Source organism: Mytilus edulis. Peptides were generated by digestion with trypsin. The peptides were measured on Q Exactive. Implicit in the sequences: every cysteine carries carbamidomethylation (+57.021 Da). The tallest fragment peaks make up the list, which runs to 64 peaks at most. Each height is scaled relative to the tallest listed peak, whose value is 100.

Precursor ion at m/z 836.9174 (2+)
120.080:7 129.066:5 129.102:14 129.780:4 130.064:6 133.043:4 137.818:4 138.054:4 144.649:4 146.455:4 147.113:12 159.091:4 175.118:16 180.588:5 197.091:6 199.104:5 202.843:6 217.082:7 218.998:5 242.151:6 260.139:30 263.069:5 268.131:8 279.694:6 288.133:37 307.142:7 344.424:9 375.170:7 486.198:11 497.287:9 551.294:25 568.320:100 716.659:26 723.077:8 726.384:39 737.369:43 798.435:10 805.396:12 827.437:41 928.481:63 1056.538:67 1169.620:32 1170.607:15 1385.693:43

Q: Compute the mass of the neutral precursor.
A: 1671.820 Da [(m/z − 1.00728) × 2].

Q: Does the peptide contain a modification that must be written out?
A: Negative.

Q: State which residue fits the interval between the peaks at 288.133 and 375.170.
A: Peak-to-peak difference 87.037; matches serine (S), residue mass 87.032.

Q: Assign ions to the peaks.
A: 175.118 (y1 +R) | 568.320 (y5) | 726.384 (y7 +GT) | 827.437 (y8 +T) | 928.481 (y9 +T) | 1056.538 (y10 +Q) | 1169.620 (y11 +I) | 1385.693 (y13 +SE) | 288.133 (b2 +TW) | 375.170 (b3 +S) | 551.294 (y5-17) | 486.198 (b4-18) | 260.139 (a2) | 217.082 (int(SE)) | 242.151 (int(IQ)) | 159.091 (immonium W)

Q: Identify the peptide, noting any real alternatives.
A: TWSEIQTTGTPPAQR [0.99]

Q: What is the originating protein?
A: Uncharacterized protein (MEDL_46531, A0A8S3TYD8), residues 128 to 142.

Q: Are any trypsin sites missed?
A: No missed sites.

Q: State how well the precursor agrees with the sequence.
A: The m/z calculates to 836.9181, so the error is -0.8 ppm.

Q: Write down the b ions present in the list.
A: b2 and b3.